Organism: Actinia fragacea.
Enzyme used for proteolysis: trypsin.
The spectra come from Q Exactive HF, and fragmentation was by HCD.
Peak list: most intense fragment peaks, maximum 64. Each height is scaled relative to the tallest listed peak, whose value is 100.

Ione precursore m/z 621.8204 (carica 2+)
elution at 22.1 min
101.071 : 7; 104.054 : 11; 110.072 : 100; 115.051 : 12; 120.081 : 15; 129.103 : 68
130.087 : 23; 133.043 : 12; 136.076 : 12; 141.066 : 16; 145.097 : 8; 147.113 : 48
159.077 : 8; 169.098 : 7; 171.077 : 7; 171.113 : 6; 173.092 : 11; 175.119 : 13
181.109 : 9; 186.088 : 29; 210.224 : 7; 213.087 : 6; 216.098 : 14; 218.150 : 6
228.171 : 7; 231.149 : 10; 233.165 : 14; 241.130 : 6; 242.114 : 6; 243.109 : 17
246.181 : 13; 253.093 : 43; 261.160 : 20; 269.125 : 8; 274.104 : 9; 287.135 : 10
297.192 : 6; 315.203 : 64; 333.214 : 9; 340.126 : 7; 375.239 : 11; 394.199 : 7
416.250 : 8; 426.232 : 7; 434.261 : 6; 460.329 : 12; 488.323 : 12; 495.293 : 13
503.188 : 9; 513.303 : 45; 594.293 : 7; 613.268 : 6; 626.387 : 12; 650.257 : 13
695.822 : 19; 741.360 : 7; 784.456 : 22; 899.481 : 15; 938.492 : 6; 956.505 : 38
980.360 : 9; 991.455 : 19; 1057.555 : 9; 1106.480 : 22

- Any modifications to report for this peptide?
  None to report.

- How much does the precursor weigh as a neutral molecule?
  1241.626 Da [(m/z − 1.00728) × 2].

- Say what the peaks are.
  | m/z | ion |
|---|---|
| 147.113 | y(1) |
| 218.150 | y(2) |
| 315.203 | y(3) |
| 416.250 | y(4) |
| 513.303 | y(5) |
| 626.387 | y(6) |
| 784.456 | y(8) |
| 899.481 | y(9) |
| 956.505 | y(10) |
| 1057.555 | y(11) |
| 115.051 | b(2) |
| 186.088 | b(3) |
| 287.135 | b(4) |
| 129.103 | y(1)-18 |
| 130.087 | y(1)-17 |
| 297.192 | y(3)-18 |
| 495.293 | y(5)-18 |
| 938.492 | y(10)-18 |
| 269.125 | b(4)-18 |
| 274.104 | internal-TGD |

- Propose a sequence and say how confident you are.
  1. GGATGDGTLPTPAK (confidence 99%)

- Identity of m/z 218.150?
  m/z 218.150 is labelled y(2), which refers to the last 2 residues (AK), charge 1+.

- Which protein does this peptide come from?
  chitinase (LOC116307000, A0A6P8J0J2, Actinia tenebrosa), residues 125 to 138.